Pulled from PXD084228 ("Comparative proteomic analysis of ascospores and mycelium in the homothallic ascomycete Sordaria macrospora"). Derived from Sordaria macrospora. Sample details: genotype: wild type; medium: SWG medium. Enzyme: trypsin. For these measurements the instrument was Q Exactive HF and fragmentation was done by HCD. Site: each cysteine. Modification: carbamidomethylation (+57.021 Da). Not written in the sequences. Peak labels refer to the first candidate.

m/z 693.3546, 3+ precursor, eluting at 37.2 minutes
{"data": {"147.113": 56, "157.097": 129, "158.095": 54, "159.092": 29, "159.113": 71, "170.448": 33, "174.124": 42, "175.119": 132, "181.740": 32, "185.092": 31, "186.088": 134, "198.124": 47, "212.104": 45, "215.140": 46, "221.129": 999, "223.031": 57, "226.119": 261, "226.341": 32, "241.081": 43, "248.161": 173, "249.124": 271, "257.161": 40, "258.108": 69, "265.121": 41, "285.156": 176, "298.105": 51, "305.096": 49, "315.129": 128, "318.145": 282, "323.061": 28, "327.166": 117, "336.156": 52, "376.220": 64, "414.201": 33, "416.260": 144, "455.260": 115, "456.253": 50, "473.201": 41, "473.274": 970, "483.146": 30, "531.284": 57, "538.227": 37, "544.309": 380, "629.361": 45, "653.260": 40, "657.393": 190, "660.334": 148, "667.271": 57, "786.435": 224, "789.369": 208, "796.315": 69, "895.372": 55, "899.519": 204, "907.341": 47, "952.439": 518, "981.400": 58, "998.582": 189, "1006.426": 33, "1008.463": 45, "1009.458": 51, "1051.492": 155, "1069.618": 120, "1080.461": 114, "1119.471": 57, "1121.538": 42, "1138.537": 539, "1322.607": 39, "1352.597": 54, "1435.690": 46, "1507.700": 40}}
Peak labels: [(147.113, "y1 +K"), (248.161, "y2 +T"), (376.220, "y3 +Q"), (473.274, "y4 +P"), (544.309, "y5 +A"), (657.393, "y6 +I"), (786.435, "y7 +E"), (899.519, "y8 +I"), (998.582, "y9 +V"), (1069.618, "y10 +A"), (157.097, "b2 +VG"), (285.156, "b3 +Q"), (414.201, "b4 +E"), (1080.461, "b10"), (455.260, "y4-H2O"), (456.253, "y4-NH3"), (257.161, "a3"), (315.129, "internal GQE"), (327.166, "internal PQT"), (483.146, "internal DDDH")]
Peptide candidates: {"VGQELDDDHAVIEIAPQTK": "secure"}
PTMs: none; Calculated monoisotopic mass: 2077.0328 Da; Mass error: +4.4 ppm; Bond coverage: 13 of 18; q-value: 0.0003; Measured neutral mass: 2077.042 Da
Looks chimeric with: TFSVYEEDLQR (2+), giving y1 175.119, b2 249.124, b3 336.156, y3 416.260, y5 660.334, y6 789.369, y7 952.439, y9 1138.537